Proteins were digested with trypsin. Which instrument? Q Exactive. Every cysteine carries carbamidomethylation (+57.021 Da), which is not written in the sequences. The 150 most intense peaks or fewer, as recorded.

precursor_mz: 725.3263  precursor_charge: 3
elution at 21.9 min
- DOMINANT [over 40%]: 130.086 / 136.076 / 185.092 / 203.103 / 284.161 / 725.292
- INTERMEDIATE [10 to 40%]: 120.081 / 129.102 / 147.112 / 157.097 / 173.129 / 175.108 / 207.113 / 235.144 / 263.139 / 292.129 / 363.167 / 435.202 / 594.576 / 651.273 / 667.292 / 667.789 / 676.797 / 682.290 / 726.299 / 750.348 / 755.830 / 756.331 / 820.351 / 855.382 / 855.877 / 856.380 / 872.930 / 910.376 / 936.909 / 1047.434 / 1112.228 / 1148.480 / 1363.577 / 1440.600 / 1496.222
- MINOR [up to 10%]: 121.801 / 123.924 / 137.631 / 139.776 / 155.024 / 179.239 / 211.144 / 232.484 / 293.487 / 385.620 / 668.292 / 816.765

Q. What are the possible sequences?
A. TTVYAGAFSQTHCVTDCQK
Conf.: confident
Other possibilities: none close

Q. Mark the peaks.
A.
120.08 → F immonium
129.10 → y1-H2O
130.09 → y1-NH3
136.08 → Y immonium
147.11 → y1
175.11 → a2
185.09 → b2-H2O
203.10 → b2
235.14 → int VY-CO
263.14 → int VY
284.16 → b3-H2O
292.13 → int YAG
363.17 → int FSQ
435.20 → y3
651.27 → y5
682.29 → y11 2+
750.35 → y6
755.83 → y12 2+
756.33 → y12 2+ M+1
855.38 → y15 2+
855.88 → y15 2+ M+1
856.38 → y15 2+ M+2
910.38 → y7
936.91 → y16 2+
1047.43 → y8
1148.48 → y9
1363.58 → y11

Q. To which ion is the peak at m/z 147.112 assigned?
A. The peak at m/z 147.112 is assigned to y1, which represents the last residue (K), charge 1+.

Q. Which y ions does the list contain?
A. y1, y3, y5, y6, y7, y8, y9, y11, y12, y15 and y16.